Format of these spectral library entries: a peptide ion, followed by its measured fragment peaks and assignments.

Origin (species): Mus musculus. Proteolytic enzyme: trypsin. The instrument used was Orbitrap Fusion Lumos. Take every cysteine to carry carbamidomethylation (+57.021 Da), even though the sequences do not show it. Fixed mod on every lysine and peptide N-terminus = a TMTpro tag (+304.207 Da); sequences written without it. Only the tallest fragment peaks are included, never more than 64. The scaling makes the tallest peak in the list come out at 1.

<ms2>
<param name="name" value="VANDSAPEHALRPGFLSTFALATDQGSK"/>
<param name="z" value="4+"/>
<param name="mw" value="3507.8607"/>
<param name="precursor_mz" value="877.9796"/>
<moz>110.072 120.081 175.120 230.171 305.215 388.288 404.285 451.321 468.278 538.351 569.325 571.308 595.374 613.316 622.389 640.405 648.832 650.389 657.848 660.688 668.395 671.839 704.392 706.404 708.721 711.387 714.388 717.388 717.721 721.454 723.401 723.724 728.380 759.435 763.080 763.412 765.450 766.401 766.749 772.414 777.919 783.423 791.424 796.092 834.449 834.965 838.461 850.547 862.462 899.979 934.497 939.505 1010.554 1034.070 1062.594 1063.080 1075.581 1076.067 1084.581 1144.117 1158.112 1158.618 1193.632 1194.613</moz>
<height>0.33 0.65 0.13 0.35 0.33 0.22 0.26 0.57 0.22 0.39 0.39 0.20 0.87 0.17 0.66 0.17 0.13 0.28 0.16 0.18 1.00 0.79 0.49 0.39 0.14 0.14 0.29 0.32 0.50 0.33 0.51 0.22 0.77 0.14 0.13 0.44 0.21 0.13 0.17 0.18 0.91 0.18 0.27 0.20 0.51 0.33 0.28 0.25 0.56 0.18 0.13 0.34 0.20 0.17 0.13 0.14 0.21 0.13 0.29 0.13 0.14 0.31 0.31 0.18</height>
<ion>"immonium H" "immonium F" "" "" "tag ion" "" "b1" "y1" "" "y2" "" "" "y3" "b9++" "" "" "b10++" "" "" "b16+++" "" "" "b4" "y4-NH3" "" "" "" "" "" "" "" "" "" "" "" "" "" "" "" "b19+++" "" "b12++" "b5" "b20+++" "" "" "y5" "" "b6" "" "" "y6" "y7" "" "" "" "b18-H2O++" "b18-NH3++" "b18++" "" "b19++" "b19++ isotope" "b20++" ""</ion>
</ms2>
P(correct): 99%

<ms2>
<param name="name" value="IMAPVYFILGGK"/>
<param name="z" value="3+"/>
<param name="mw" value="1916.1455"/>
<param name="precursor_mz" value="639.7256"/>
<moz>110.071 120.081 136.076 182.940 183.395 197.130 230.171 234.097 310.694 319.169 359.223 359.717 362.033 418.301 426.966 451.325 464.961 508.344 549.341 565.368 620.377 678.449 816.494 817.510 979.568</moz>
<height>0.11 0.86 1.00 0.11 0.10 0.10 0.12 0.10 0.17 0.11 0.16 0.13 0.11 0.24 0.10 0.30 0.11 0.24 0.15 0.52 0.84 0.20 0.79 0.39 0.28</height>
<ion>"" "immonium F" "immonium Y" "" "" "int(PV)" "" "" "" "" "" "" "" "b1" "" "y1" "" "y2" "b2" "y3" "b3" "y4" "b5" "" "b6"</ion>
</ms2>
P(correct): 99%

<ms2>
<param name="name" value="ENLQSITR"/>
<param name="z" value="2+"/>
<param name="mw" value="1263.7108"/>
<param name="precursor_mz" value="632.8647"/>
<moz>101.072 110.072 112.088 115.087 116.071 120.081 136.076 144.077 158.094 159.092 175.120 230.173 255.148 259.092 259.141 276.167 289.165 305.216 323.227 324.194 358.211 362.238 369.265 388.294 434.259 447.331 451.323 475.320 476.287 548.304 573.782 576.317 602.819 604.337 606.336 616.272 630.360 646.342 661.392 693.355 789.446 822.413 831.473 832.466 870.931 876.473 953.522 1035.561 1086.560 1090.593 1091.564 1092.575 1103.579 1108.597 1109.603 1136.593 1138.594</moz>
<height>0.10 0.17 0.06 0.07 0.04 0.08 0.04 0.04 0.08 0.05 0.45 0.15 0.03 0.04 0.09 0.05 0.05 0.09 0.10 0.07 0.04 0.13 0.05 0.04 0.09 0.07 0.08 0.09 0.04 0.12 0.04 0.04 0.05 0.06 0.07 0.05 0.04 0.04 0.11 0.04 0.06 0.06 0.16 0.04 0.05 0.08 0.05 0.06 0.05 0.05 0.23 0.24 0.29 0.74 1.00 0.04 0.07</height>
<ion>"immonium Q" "" "immonium R-NH3" "" "" "" "" "" "y1-NH3" "" "y1" "" "" "" "y2-NH3" "y2" "" "tag ion" "" "" "" "" "" "" "b1" "" "" "" "y4" "b2" "" "" "" "y5" "" "" "" "" "b3" "" "b4" "" "y7" "" "" "b5" "" "" "" "b7" "" "" "" "" "" "" ""</ion>
</ms2>
P(correct): 99%